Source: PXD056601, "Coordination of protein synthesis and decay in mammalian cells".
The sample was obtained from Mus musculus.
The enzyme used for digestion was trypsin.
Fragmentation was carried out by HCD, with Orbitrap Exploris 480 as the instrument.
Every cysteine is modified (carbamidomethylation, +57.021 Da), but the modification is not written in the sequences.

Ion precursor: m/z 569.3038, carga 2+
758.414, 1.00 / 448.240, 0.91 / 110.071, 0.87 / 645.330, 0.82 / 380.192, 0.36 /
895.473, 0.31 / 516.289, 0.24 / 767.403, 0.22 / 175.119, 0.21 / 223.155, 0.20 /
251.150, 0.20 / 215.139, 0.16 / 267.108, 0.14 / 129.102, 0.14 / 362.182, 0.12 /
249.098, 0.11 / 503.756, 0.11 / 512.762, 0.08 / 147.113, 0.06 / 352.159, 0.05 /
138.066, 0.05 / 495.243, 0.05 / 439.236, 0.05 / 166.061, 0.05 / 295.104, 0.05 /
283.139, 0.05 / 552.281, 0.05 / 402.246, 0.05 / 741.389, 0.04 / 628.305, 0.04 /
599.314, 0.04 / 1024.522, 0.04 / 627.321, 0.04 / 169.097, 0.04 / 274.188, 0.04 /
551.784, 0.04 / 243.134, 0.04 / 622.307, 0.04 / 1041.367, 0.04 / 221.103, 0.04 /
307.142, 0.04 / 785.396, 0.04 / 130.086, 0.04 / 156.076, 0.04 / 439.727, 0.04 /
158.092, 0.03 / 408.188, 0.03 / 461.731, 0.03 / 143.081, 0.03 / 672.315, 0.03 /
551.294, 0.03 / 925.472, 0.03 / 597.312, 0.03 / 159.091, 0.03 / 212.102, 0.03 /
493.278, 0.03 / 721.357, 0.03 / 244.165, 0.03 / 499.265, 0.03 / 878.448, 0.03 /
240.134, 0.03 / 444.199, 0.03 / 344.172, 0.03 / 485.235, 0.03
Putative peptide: LEHLENQVR
How sure: firm, 99%
PTMs: none
Chemical formula: C48H80N16O16
Bond coverage: 8 of 8
Protein's organism: Mus musculus
Precursor neutral mass: 1136.593 Da
Annotated peaks: 758.414 [y6+], 448.240 [y7++], 110.071 [imm. H], 645.330 [y5+], 380.192 [b3+], 895.473 [y7+], 516.289 [y4+], 175.119 [y1+], 223.155 [int(HL-CO)], 251.150 [int(HL)], 215.139 [a2+], 267.108 [int(EH)], 362.182 [b3-H2O+], 249.098 [int(EH-H2O)], 503.756 [y8-H2O++], 512.762 [y8++], 439.236 [y7-H2O++], 402.246 [y3+], 741.389 [y6-NH3+], 628.305 [y5-NH3+], 1024.522 [y8+], 627.321 [y5-H2O+], 274.188 [y2+], 243.134 [b2+], 439.727 [y7-NH3++], 158.092 [y1-NH3+], 493.278 [b4+], 499.265 [y4-NH3+], 878.448 [y7-NH3+], 485.235 [int(LENQ)]
Another precursor seems to contribute: DVHLIDHCK, charge 2, m/z 568.78; its peaks: 147.113 [y1+], 307.142 [y2+], 352.159 [b3+], 444.199 [y3+], 672.315 [y5+], 785.396 [y6+]